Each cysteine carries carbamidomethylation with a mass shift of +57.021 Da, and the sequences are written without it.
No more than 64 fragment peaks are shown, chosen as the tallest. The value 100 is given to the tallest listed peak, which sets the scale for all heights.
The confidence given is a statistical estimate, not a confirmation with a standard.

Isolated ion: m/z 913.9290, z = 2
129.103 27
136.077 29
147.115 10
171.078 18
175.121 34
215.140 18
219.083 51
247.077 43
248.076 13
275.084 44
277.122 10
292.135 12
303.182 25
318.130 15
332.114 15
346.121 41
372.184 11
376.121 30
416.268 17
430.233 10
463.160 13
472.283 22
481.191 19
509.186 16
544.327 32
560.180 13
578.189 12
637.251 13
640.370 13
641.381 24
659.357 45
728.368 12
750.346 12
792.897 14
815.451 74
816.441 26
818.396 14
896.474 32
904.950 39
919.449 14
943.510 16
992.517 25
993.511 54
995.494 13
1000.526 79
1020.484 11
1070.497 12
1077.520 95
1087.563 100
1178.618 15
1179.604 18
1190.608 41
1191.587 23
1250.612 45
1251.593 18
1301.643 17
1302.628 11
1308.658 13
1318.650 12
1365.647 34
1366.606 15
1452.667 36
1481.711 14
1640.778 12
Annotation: {"147.115": "y1 +K", "818.396": "y7", "919.449": "y8 +T", "1020.484": "y9 +T", "1077.520": "y10 +G", "1190.608": "y11 +I", "1318.650": "y12 +Q", "1481.711": "y13 +Y", "275.084": "b3 +CGG", "346.121": "b4 +A", "509.186": "b5 +Y", "637.251": "b6 +Q", "129.103": "y1-H2O", "1301.643": "y12-NH3", "481.191": "a5", "136.077": "Y immonium"}
Leading candidate: CGGAYQIGTTANEDLEK
Chance of being right: 0.99
Precursor error: +15.4 ppm
Bonds covered: 9 of 16
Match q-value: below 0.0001

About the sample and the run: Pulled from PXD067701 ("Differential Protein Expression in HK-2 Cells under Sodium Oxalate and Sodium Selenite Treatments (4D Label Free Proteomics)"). Sample species: Homo sapiens. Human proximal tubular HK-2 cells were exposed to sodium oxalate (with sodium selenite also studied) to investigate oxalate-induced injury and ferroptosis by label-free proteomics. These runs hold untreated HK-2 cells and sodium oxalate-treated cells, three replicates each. Sample conditions: strain: HK-2; material: cells; treatment: sodium oxalate. Protein cleavage by trypsin. For these measurements the instrument was Q Exactive and fragmentation was done by HCD.